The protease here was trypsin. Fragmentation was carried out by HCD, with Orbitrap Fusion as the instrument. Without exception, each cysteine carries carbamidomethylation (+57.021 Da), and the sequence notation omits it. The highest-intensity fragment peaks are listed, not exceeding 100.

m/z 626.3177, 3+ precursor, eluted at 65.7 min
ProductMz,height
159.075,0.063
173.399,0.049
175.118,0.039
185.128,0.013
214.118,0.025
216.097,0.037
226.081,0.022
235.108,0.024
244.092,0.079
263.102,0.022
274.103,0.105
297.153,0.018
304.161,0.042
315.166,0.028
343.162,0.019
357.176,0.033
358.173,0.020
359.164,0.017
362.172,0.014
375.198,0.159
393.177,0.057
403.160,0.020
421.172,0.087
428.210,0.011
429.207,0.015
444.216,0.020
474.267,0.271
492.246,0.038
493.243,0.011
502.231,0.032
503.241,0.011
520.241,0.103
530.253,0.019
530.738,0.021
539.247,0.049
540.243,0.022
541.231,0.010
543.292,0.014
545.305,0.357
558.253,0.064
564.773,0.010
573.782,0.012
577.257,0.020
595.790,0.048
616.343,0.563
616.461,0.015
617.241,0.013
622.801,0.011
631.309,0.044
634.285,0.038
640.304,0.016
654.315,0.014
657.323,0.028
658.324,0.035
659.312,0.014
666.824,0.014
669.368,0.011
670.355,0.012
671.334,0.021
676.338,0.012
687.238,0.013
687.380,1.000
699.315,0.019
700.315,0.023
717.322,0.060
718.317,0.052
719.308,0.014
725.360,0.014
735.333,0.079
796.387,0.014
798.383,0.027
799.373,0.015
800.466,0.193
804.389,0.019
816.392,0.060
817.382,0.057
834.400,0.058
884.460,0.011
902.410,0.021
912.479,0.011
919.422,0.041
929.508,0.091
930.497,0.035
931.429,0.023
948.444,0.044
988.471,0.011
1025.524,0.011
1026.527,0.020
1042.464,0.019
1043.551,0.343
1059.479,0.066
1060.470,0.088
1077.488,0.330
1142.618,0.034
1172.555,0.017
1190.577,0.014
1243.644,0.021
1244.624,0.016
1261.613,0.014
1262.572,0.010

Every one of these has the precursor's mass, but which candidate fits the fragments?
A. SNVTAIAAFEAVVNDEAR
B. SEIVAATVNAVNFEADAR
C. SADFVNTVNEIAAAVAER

Choose C, SADFVNTVNEIAAAVAER.

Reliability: confident, 99%
Assignments: y(7) (687.380), y(6) (616.343), y(5) (545.305), y(10) (1043.551), b(10) (1077.488), y(4) (474.267), y(8) (800.466), y(3) (375.198), b(3) (274.103), b(5) (520.241), y(9) (929.508), b(10)-NH3 (1060.470), b(4) (421.172), b(7) (735.333), internal NE (244.092), b(10)-H2O (1059.479), b(2) (159.075), b(7)-H2O (717.322), b(8)-H2O (816.392), b(8) (834.400), b(8)-NH3 (817.382), a(4) (393.177), b(9) (948.444), y(2) (304.161), y(1) (175.118), a(5) (492.246), b(6) (634.285), internal NT (216.097), y(11) (1142.618), internal NEI (357.176), b(5)-H2O (502.231), internal VNT (315.166), internal VN (214.118), internal DF-CO (235.108), internal NE-H2O (226.081), internal DF (263.102), y(3)-NH3 (358.173), y(10)-NH3 (1026.527), b(4)-H2O (403.160), internal VNE (343.162), b(11)-H2O (1172.555), internal NTVN (429.207), internal DFV (362.172), b(12) (1261.613), b(11) (1190.577), internal IA (185.128), y(7)-NH3 (670.355), y(7)-H2O (669.368), y(9)-NH3 (912.479)